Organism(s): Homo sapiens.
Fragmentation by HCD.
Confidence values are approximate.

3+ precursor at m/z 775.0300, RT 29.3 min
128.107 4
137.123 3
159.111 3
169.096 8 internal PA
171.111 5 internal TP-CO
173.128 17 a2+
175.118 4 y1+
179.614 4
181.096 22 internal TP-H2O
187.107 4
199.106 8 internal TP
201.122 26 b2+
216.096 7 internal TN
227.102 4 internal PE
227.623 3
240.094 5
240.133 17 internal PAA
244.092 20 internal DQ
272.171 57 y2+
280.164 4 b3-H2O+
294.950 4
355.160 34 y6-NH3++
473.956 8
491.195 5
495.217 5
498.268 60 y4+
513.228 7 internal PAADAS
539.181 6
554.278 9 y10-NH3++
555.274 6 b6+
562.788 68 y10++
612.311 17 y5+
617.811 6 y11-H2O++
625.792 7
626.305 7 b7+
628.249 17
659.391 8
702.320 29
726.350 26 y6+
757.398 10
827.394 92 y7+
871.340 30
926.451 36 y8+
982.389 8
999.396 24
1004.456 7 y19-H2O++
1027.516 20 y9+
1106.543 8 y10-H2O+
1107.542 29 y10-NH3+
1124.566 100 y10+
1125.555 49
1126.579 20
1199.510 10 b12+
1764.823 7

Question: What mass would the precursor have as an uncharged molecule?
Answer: 2322.068 Da, i.e. (m/z − 1.00728) × 3.

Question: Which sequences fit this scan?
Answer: VTPAADASDQDQPTVTNNPEPR (99%)